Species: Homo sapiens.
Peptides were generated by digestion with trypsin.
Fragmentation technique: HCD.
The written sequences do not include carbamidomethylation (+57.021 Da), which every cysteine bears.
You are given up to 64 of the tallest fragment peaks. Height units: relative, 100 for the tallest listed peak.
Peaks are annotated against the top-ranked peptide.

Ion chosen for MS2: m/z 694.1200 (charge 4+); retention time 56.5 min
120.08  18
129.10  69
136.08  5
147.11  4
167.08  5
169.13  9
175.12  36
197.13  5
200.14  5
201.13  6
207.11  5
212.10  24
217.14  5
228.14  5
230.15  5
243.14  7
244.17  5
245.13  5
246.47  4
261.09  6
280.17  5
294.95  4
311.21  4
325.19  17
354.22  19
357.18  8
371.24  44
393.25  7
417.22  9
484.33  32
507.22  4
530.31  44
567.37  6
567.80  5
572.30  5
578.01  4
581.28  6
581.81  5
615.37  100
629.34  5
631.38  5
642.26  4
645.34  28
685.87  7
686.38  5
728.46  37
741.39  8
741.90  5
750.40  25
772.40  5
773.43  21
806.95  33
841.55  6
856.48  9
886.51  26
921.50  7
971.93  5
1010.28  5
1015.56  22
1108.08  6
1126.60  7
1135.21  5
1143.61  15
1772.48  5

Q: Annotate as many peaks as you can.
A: 175.12: y1 | 230.15: b2 | 357.18: int. LEN | 417.22: y3 | 530.31: y4 | 572.30: y9 2+ | 645.34: y5 | 685.87: y11 2+ | 741.39: y12-H2O 2+ | 741.90: y12-NH3 2+ | 750.40: y12 2+ | 773.43: y6 | 806.95: y13 2+ | 856.48: y14 2+ | 886.51: y7 | 1015.56: y8 | 1126.60: y9-NH3 | 1143.61: y9

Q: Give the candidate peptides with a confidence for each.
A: TKDSKLEMEVLENLQELKDLNQR, 98%

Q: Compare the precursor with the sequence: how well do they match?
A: Theory gives m/z 694.1155; the error is then +6.5 ppm.

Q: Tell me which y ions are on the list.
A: y1, y3, y4, y5, y6, y7, y8, y9, y11, y12, y13 and y14.

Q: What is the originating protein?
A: Splicing factor YJU2 (YJU2, Q9BW85), residues 141 to 163.

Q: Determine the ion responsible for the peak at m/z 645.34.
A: At m/z 645.34: y5, corresponding to the last 5 residues (DLNQR), charge 1+.